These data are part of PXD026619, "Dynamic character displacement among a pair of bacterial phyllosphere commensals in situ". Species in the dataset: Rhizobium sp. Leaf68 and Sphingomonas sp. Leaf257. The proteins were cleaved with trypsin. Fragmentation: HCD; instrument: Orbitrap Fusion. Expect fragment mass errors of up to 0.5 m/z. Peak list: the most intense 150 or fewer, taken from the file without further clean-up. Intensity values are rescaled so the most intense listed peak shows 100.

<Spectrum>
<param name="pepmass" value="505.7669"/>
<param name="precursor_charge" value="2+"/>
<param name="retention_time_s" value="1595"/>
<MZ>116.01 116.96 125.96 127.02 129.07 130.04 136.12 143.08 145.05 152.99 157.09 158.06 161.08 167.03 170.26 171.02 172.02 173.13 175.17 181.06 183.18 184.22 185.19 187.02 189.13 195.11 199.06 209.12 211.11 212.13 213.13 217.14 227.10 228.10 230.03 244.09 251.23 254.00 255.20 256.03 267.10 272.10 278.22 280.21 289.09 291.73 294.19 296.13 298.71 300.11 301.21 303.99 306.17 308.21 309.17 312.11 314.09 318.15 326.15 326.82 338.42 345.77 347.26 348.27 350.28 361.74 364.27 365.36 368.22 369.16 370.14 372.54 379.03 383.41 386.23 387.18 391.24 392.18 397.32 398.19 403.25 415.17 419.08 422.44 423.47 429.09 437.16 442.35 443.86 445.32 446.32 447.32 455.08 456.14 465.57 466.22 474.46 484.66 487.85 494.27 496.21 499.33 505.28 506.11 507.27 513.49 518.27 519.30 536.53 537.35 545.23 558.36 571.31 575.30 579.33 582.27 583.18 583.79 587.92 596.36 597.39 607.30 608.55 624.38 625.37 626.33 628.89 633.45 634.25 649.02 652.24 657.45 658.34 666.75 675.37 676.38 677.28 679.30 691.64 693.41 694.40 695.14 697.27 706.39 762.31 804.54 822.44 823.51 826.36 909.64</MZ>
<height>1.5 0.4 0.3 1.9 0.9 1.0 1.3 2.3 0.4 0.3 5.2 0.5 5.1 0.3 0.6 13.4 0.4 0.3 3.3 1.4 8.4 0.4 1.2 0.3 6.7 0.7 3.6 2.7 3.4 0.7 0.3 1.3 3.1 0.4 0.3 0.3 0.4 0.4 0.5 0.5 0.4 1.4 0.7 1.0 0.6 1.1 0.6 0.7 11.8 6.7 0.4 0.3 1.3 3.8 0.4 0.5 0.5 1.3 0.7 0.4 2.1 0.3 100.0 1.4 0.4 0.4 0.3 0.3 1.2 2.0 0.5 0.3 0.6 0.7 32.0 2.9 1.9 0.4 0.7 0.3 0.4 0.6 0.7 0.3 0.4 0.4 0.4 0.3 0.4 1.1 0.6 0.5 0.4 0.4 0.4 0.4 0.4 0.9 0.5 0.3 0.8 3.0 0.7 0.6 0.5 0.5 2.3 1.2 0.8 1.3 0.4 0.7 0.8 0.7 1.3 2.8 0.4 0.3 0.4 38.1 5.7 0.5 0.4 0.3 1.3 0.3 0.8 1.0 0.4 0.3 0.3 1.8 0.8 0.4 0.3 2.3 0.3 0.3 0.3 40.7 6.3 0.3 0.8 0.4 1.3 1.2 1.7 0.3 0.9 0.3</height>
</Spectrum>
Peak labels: 347.26 y6²⁺; 693.41 y6; 596.36 y5; 386.23 y3; 171.02 b2-H2O; 298.71 y5²⁺; 189.13 b2; 300.11 b3-H2O; 157.09 y1-H2O; 161.08 a2; 175.17 y1; 499.33 y4; 676.38 y6-NH3; 369.16 y3-NH3; 370.14 y3-NH3+i; 677.28 y6-NH3+i
Candidates:
1) TSEPPIPNR 0.99
Error: -0.0 ppm
Intensity explained: 68%
Bond coverage: 6 of 8
Observed mass: 1009.519 Da
Order not shown by the fragments: T1-S2, P7-N8